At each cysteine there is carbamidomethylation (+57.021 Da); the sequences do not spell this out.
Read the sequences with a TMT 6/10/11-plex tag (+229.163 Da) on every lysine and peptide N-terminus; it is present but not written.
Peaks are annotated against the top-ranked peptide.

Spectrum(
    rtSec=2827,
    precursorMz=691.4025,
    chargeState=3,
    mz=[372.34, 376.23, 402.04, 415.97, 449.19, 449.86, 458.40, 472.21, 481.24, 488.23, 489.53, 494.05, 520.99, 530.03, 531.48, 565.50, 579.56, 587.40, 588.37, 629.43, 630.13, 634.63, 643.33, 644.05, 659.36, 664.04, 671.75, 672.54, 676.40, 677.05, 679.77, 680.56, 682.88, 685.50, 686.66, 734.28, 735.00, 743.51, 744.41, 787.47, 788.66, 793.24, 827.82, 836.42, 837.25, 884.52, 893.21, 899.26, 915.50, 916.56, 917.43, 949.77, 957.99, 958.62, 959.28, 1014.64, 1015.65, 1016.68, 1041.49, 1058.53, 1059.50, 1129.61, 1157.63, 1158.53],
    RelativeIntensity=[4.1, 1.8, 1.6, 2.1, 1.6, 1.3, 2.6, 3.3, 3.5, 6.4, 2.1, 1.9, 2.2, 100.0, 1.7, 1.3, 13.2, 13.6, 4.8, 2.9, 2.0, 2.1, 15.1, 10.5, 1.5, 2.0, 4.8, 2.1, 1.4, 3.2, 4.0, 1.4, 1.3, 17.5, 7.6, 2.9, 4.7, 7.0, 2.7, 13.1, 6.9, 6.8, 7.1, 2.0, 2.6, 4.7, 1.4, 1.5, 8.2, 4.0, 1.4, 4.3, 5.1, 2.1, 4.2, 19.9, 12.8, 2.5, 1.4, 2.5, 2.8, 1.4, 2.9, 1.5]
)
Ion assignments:
| m/z | ion |
|---|---|
| 530.03 | b7^2+ |
| 1014.64 | y9 |
| 643.33 | b9^2+ |
| 587.40 | y5 |
| 579.56 | b8^2+ |
| 787.47 | y7 |
| 1015.65 | y9 isotope |
| 915.50 | y8 |
| 788.66 | y7 isotope |
| 488.23 | y4 |
| 588.37 | y5 isotope |
| 949.77 | b15^2+ |
| 916.56 | y8 isotope |
| 1157.63 | b8 |
| 458.40 | y8^2+ |
| 1058.53 | b7 |
| 1158.53 | b8 isotope |
Hits:
1. VREESLDVQTVVSLLR 0.99
Mods: only the fixed ones; Intensity explained: 60%; Bond coverage: 6 of 15; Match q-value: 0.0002; Residues the ladder does not order: V1-D7, T10-V11, S13-L15

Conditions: Sampled organism(s): Homo sapiens. Enzymatic digestion was performed using trypsin. The measurements used Orbitrap Fusion as the mass spectrometer and CID for fragmentation. Fragment tolerance: 0.5 m/z.